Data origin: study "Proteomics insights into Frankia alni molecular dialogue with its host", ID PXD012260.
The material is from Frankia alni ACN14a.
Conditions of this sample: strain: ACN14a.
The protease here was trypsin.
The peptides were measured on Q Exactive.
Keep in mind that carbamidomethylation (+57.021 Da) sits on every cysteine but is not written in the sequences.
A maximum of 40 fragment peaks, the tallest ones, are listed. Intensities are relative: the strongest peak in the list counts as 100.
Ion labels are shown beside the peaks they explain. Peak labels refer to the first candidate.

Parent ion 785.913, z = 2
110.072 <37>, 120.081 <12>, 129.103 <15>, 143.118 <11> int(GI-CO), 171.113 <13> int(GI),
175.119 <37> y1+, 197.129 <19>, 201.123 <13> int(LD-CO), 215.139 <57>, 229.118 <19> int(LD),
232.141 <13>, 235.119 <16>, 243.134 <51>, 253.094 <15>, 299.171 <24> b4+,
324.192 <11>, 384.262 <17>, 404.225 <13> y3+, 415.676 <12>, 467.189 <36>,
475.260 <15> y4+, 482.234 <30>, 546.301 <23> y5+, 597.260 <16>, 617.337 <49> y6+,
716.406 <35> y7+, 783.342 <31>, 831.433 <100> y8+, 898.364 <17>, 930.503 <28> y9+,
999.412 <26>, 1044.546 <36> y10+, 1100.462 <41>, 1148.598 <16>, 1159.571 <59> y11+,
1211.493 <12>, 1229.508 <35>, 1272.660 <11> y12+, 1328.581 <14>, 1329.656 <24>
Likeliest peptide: AGIGLDNVDVAAATQR
Estimated confidence: 99%
Other possibilities: nothing close
Modifications: none | Chemical formula: C65H111N21O24 | Calculated mass: 1569.8111 Da | Taxon: Frankia alni
Further peaks fit a co-eluting peptide: ELVETTDWDSYGR (2+), giving y2+ 232.141, b2+ 243.134, y4+ 482.234, y5+ 597.260, y6+ 783.342, y7+ 898.364, y8+ 999.412, y9+ 1100.462, y10+ 1229.508, y11+ 1328.581